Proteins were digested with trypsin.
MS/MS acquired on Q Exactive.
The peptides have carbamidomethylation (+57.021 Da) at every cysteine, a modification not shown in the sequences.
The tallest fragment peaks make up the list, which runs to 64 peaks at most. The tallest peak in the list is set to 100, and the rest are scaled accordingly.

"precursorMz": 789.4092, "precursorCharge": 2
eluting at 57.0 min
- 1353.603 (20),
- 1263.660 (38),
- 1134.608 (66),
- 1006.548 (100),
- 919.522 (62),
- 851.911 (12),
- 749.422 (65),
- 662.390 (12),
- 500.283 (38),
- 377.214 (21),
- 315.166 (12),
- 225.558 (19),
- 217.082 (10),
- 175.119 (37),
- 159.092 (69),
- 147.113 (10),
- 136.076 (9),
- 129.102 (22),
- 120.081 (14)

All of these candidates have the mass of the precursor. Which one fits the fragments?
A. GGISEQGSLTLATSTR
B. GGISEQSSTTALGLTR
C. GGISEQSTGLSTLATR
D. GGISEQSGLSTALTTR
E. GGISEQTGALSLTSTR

D, GGISEQSGLSTALTTR. b and y ions matched in the spectrum: 6 for A, 6 for B, 6 for C, 9 for D and 5 for E.

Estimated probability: 99%
Peak assignments:
- y(1), 175.119
- internal SE, 217.082
- b(4), 315.166
- y(3), 377.214
- y(6), 662.390
- y(7), 749.422
- y(9), 919.522
- y(10), 1006.548
- y(11), 1134.608
- y(12), 1263.660